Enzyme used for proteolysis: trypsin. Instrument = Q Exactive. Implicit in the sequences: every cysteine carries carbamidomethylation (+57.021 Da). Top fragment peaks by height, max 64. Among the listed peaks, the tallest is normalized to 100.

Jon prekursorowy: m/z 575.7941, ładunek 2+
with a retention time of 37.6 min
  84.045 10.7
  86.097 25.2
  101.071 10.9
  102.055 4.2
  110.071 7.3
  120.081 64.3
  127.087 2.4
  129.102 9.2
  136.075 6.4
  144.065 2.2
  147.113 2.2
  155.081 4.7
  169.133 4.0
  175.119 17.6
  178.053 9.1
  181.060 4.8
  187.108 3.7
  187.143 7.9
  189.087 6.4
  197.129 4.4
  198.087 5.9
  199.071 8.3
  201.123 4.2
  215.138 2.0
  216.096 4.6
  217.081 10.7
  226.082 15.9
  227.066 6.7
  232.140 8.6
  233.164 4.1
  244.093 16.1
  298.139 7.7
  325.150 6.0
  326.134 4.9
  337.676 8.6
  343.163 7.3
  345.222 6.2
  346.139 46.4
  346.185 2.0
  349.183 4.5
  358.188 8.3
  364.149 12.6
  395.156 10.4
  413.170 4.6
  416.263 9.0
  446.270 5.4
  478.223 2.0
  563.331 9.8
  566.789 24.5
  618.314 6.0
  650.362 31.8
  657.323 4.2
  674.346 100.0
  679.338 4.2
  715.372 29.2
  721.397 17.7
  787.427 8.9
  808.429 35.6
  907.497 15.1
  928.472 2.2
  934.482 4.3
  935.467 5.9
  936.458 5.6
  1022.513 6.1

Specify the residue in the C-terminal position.
R = arginine.

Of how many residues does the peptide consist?
10 amino acid residues.

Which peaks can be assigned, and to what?
175.119 (y1+) | 349.183 (y3+) | 478.223 (y4+) | 674.346 (y6+) | 337.676 (y6++) | 787.427 (y7+) | 217.081 (b2+) | 364.149 (b3+) | 657.323 (y6-NH3+) | 199.071 (b2-H2O+) | 346.139 (b3-H2O+) | 189.087 (a2+) | 566.789 (precursor-H2O++) | 169.133 (int PV-CO) | 197.129 (int PV) | 84.045 (immonium E-H2O) | 86.097 (immonium L/I) | 102.055 (immonium E) | 120.081 (immonium F)

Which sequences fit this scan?
DTFIPVESSR, very likely, 90%

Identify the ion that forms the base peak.
m/z 674.346 is labelled y6+, which refers to the last 6 residues (PVESSR), charge 1+.

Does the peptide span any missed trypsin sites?
No site was missed.